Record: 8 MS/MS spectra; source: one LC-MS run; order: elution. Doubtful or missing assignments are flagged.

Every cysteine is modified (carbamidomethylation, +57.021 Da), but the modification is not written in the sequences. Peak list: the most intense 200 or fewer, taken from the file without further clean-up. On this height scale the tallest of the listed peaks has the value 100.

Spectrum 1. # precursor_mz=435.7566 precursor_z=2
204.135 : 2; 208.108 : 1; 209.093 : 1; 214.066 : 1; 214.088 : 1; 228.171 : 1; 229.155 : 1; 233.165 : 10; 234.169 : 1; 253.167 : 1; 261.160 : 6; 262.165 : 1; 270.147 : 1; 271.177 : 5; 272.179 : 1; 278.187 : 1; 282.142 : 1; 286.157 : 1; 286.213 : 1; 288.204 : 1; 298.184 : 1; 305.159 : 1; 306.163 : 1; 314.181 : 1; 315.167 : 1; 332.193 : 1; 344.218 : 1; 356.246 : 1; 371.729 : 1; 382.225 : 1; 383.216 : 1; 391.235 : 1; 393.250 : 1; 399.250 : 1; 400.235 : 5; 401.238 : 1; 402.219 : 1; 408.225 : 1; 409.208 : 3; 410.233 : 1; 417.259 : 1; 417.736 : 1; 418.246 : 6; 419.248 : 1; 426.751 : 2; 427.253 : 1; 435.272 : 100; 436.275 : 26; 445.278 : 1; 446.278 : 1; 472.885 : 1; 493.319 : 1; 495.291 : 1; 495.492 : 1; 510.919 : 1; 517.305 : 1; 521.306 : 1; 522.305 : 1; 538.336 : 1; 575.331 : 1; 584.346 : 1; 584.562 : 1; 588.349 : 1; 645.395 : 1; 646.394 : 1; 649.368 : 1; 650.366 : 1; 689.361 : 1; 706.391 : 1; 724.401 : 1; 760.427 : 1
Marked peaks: 204.14 y2+ +GK | 332.19 y3+ +Q | 445.28 y4+ +L | 645.40 y5+ +K(lac) | 371.73 y6++ +P | 724.40 b6+ | 314.18 y3-H2O+ | 315.17 y3-NH3+ | 208.11 b2-H2O+ | 209.09 b2-NH3+ | 408.23 b3-H2O+ | 409.21 b3-NH3+ | 521.31 b4-H2O+ | 261.16 b4-H2O++ | 649.37 b5-H2O+ | 706.39 b6-H2O+ | 426.75 p-H2O++ | 427.25 p-H2O++ M+1 | 446.28 y4+ M+1 | 522.31 b4-H2O+ M+1 | 646.39 y5+ M+1 | 650.37 b5-H2O+ M+1
Proposed peptides:
1. QPK(lac)LQGK: 75%
Precursor neutral mass: 869.499 Da

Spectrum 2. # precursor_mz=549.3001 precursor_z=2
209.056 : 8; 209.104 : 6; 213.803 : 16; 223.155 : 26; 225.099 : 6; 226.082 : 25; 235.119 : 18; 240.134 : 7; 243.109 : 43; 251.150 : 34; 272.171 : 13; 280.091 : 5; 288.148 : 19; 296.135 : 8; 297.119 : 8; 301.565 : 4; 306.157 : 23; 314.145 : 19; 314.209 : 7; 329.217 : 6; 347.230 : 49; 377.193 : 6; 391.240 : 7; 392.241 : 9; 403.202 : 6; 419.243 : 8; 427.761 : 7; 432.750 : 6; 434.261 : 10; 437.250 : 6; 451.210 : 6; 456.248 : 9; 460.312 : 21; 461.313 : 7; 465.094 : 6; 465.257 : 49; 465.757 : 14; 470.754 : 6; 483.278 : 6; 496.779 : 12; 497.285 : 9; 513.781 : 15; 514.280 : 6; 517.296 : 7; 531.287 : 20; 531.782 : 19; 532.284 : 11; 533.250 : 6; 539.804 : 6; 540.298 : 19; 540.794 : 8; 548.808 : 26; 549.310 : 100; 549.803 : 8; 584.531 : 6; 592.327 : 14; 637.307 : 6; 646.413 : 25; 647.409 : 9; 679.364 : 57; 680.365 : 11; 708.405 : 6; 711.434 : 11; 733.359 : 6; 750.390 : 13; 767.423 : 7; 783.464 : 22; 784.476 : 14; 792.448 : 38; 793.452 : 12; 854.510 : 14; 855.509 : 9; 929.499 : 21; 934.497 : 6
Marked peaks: 347.23 y2+ +K(lac)K | 434.26 y3+ +S | 592.33 y5+ +GT | 679.36 y6+ +S | 792.45 y7+ +L | 929.50 y8+ +H | 465.26 y8++ | 513.78 y9++ +P | 306.16 b3+ +APH | 419.24 b4+ +L | 329.22 y2-H2O+ | 517.30 y4-H2O+ | 456.25 y8-H2O++ | 288.15 b3-H2O+ | 733.36 b8-H2O+ | 540.30 p-H2O++ | 465.76 y8++ M+1 | 514.28 y9++ M+1 | 680.37 y6+ M+1 | 793.45 y7+ M+1
Proposed peptides:
1. APHLSGTSK(lac)K: 85%
2. APHLSGTSKK(lac): 5%
Too few site-determining ions to place the modification firmly.
Error: -1.8 ppm | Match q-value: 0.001 | Precursor neutral mass: 1096.586 Da

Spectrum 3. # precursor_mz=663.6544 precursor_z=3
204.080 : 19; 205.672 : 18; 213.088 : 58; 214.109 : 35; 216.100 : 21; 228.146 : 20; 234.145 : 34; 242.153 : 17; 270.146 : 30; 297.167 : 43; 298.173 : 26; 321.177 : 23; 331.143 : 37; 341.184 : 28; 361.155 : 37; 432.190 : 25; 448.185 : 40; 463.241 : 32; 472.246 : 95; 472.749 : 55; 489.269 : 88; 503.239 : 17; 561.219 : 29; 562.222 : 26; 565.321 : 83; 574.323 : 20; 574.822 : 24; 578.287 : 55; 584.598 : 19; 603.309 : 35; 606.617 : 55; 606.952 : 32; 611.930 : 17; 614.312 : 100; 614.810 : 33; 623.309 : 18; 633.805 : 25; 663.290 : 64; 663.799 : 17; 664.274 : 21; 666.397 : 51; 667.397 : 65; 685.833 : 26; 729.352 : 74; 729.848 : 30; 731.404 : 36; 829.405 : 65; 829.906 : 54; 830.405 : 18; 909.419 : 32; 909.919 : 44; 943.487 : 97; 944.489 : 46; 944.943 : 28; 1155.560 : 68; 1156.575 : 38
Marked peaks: 234.15 y2+ +SK | 321.18 y3+ +S | 489.27 y5+ +PA | 603.31 y6+ +N | 731.40 y7+ +K | 943.49 y9+ +PD | 472.25 y9++ | 1155.56 y11+ +PD | 578.29 y11++ | 685.83 y13++ +SQ | 729.35 y14++ +S | 829.41 y15++ +K(lac) | 909.42 y16++ +C | 606.62 y16+++ | 944.94 y17++ +A | 331.14 b3+ +VAC | 463.24 y9-H2O++ | 633.81 y12-NH3++ | 213.09 PD internal | 216.10 SQ internal | 341.18 PDK internal | 361.16 CK(lac) internal | 432.19 ACK(lac) internal | 448.19 CK(lac)S internal | 472.75 y9++ M+1 | 606.95 y16+++ M+1 | 729.85 y14++ M+1 | 829.91 y15++ M+1 | 830.41 y15++ M+2 | 909.92 y16++ M+1 | 944.49 y9+ M+1
Proposed peptides:
1. VACK(lac)SSQPDPDKNPASSK with an M+1 precursor: 90%
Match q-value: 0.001 | Precursor neutral mass: 1987.941 Da (M+1 peak)

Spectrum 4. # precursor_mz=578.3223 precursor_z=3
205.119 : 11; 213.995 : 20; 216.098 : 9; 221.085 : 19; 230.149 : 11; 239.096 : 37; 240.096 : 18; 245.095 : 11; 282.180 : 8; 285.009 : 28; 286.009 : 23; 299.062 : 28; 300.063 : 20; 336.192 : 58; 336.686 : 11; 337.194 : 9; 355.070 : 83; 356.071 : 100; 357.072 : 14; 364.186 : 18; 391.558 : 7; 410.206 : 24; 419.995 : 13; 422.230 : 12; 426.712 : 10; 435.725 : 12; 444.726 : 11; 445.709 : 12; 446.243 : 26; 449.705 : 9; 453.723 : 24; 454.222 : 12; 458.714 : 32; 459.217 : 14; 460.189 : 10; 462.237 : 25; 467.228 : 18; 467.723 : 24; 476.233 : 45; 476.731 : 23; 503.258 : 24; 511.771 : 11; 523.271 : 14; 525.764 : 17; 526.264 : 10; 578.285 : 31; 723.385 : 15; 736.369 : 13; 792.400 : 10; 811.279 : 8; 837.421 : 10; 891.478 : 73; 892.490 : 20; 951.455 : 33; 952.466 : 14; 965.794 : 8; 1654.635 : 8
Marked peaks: 523.27 y5+ | 723.39 y6+ +K(lac) | 891.48 y8+ +PA | 446.24 y8++ | 230.15 b2+ +TK
Proposed peptides:
1. TKPLATTQPAK(lac)TSTSK with an M+1 precursor: 40%
Precursor neutral mass: 1731.945 Da (M+1 peak)

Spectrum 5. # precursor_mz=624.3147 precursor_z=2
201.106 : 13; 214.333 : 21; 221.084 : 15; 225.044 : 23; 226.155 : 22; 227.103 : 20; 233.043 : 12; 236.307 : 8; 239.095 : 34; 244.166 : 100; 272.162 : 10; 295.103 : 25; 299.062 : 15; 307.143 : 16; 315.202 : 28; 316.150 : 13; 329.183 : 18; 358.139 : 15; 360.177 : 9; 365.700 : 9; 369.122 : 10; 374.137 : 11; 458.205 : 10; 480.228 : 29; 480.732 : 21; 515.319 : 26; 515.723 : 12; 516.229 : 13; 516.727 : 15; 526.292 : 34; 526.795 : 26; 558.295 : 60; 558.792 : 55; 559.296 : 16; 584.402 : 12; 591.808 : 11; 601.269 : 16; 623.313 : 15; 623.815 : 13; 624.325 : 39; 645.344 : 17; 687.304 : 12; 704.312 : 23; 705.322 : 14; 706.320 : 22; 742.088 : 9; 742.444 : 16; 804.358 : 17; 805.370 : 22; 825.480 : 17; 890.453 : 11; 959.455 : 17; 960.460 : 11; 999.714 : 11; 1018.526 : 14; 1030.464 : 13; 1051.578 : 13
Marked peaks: 244.17 y2+ +PK | 315.20 y3+ +A | 515.32 y4+ +K(lac) | 742.44 y6+ +NI | 1018.53 y8+ +EM(ox) | 558.30 y9++ +P | 358.14 b3+ +MPE | 226.16 y2-H2O+ | 825.48 y7-CH4SO+ | 1051.58 y9-CH4SO+ | 526.29 y9-CH4SO++ | 458.21 b7-NH3++ | 201.11 a2+ | 623.82 p++ | 374.14 PEM(ox) internal | 601.27 PEM(ox)NI internal | 526.80 y9-CH4SO++ M+1 | 558.79 y9++ M+1 | 559.30 y9++ M+2
Proposed peptides:
1. MPEM(ox)NIK(lac)APK with an M+1 precursor: 75%
Precursor neutral mass: 1246.615 Da (M+1 peak)

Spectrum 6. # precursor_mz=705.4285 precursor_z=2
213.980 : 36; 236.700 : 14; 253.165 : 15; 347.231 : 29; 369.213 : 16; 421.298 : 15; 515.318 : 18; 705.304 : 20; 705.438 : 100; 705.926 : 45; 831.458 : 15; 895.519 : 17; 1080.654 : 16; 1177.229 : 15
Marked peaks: 347.23 y2+ +K(lac)K | 515.32 y4+ +PA | 831.46 y7+ +STQ | 895.52 b8+ | 253.17 b2-NH3+ | 369.21 PAK(lac) internal
Proposed peptides:
1. LRPLVSTQPAK(lac)K: 30%
2. LRPLVSTQPAKK(lac): 10%
Too few site-determining ions to place the modification firmly.
Precursor neutral mass: 1408.842 Da

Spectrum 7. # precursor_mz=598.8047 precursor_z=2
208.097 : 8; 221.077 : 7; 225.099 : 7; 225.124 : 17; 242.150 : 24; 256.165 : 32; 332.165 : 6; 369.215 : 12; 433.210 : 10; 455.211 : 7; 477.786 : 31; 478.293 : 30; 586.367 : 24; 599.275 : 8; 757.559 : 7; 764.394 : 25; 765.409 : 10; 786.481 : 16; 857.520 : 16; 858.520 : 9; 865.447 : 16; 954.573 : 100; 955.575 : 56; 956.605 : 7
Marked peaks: 764.39 y6+ | 865.45 y7+ +T | 332.17 b2+ +K(lac)M | 433.21 b3+ +T | 455.21 b7++
Proposed peptides:
1. K(lac)MTPSYEIR: 40%
Precursor neutral mass: 1195.595 Da

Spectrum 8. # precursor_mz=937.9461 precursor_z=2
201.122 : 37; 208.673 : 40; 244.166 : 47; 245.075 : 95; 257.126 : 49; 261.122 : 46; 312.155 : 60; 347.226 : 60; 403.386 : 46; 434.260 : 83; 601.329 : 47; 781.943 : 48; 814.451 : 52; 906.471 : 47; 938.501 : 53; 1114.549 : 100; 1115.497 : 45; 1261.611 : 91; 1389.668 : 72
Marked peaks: 347.23 y2+ +K(lac)K | 434.26 y3+ +S | 1114.55 y8+ | 1261.61 y9+ +F | 1389.67 y10+ +Q | 245.08 b2+ +ED | 257.13 QQ internal
Proposed peptides:
1. EDIQQFFEEFQSK(lac)K: 30%
2. EDIQQFFEEFQSKK(lac): 5%
Too few site-determining ions to place the modification firmly.
Precursor neutral mass: 1873.878 Da

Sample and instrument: Species of origin: Homo sapiens. The study asks whether the sirtuins SIRT1 and SIRT3 remove lysine lactylation (Kla) and which proteins they target. Proteins from wild-type, SIRT1 knockout and SIRT3 knockout HepG2 cells were digested, and lactylated or acetylated peptides were enriched with pan-specific antibodies and quantified. Recorded for this sample: strain: HepG2; material: cells; health: hepatoblastoma; genotype: SIRT1 knockout; extract: lysine lactylation peptide enrichment (pan anti-Kla). Enzyme: trypsin. Instrument and fragmentation method: Q Exactive HF, HCD.